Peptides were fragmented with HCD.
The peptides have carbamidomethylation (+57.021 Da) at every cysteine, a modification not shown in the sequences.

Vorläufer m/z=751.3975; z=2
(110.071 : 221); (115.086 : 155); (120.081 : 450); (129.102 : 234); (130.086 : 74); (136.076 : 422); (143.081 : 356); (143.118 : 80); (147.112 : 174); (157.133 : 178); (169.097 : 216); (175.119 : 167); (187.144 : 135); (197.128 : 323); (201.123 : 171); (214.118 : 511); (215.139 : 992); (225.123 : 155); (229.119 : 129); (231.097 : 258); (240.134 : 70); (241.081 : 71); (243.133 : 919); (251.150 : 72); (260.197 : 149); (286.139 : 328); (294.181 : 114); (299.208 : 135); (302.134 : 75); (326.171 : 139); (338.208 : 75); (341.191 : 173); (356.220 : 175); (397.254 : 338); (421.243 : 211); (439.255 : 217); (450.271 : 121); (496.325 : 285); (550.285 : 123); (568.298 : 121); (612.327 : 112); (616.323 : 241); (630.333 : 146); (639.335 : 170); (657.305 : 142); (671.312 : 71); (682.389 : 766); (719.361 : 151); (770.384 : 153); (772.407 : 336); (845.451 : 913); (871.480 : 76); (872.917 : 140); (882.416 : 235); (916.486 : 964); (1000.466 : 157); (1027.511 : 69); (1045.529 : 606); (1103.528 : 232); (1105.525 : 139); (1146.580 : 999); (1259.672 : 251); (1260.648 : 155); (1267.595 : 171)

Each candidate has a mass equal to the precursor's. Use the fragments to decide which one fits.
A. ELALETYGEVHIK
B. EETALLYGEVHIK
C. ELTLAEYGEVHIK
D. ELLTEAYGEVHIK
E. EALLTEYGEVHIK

Candidate D, ELLTEAYGEVHIK. b and y ions matched: 10 for A, 7 for B, 11 for C, 13 for D and 7 for E.

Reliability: 99%
Explained peaks: {"y10+": 1146.580, "a2+": 215.139, "y8+": 916.486, "b2+": 243.133, "y7+": 845.451, "y6+": 682.389, "y9+": 1045.529, "Y immonium": 136.076, "y3+": 397.254, "internal-GEV": 286.139, "y4+": 496.325, "internal-TE": 231.097, "y11+": 1259.672, "y1-H2O+": 129.102, "H immonium": 110.071, "b4-H2O+": 439.255, "b3+": 356.220, "y1+": 147.112, "internal-EV-CO": 201.123, "b6-H2O+": 639.335, "b2-H2O+": 225.123, "y2+": 260.197, "y11++": 630.333, "internal-EV": 229.119, "b5-H2O+": 568.298, "b3-H2O+": 338.208, "internal-TEA": 302.134, "y1-NH3+": 130.086, "internal-HI": 251.150, "y9-H2O+": 1027.511}